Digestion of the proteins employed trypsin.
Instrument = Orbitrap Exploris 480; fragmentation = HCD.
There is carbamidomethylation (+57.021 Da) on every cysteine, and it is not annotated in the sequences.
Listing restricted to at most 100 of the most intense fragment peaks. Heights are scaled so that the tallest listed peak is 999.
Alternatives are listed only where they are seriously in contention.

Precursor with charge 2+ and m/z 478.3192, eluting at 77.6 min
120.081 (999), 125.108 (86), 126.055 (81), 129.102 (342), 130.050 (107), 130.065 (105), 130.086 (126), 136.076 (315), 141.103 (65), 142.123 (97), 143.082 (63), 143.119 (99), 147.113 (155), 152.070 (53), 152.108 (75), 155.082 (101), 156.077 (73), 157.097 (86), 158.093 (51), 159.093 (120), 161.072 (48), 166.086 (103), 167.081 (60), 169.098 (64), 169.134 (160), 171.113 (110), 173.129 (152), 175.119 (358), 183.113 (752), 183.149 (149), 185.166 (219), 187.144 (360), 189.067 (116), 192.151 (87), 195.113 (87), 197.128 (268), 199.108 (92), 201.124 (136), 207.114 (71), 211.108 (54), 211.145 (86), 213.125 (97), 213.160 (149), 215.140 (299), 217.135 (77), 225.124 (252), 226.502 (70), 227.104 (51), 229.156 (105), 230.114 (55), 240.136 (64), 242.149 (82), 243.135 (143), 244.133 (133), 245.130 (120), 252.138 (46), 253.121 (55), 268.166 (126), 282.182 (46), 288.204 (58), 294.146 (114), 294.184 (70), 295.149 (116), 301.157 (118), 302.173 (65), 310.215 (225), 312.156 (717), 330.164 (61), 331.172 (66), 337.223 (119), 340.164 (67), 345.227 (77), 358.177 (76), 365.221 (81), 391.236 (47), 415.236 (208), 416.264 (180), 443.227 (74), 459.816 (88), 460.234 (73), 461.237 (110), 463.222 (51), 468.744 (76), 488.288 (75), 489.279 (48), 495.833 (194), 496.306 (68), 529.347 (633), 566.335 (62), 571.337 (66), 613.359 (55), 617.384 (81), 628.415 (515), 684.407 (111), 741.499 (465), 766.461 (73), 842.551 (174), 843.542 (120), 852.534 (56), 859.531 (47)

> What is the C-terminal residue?
The residue is arginine (R).

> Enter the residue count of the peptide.
The peptide has 9 residues.

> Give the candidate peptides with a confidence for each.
{"LTLVLAGIR": 0.99}

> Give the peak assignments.
158.093 (y1-NH3) | 175.119 (y1) | 187.144 (a2) | 197.128 (b2-H2O) | 215.140 (b2) | 242.149 (internal LAG) | 288.204 (y2) | 310.215 (b3-H2O) | 345.227 (y3) | 416.264 (y4) | 529.347 (y5) | 628.415 (y6) | 741.499 (y7) | 842.551 (y8)

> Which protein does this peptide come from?
Probable endonuclease LCL3 (SEPCBS57363_006244, A0ABP0E1Z5, Sporothrix epigloea), residues 510 to 518 (shared; other genes: 1).

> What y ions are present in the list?
y1, y2, y3, y4, y5, y6, y7 and y8.

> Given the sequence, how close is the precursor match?
The m/z should be 478.3186 in theory, so the error is +1.3 ppm.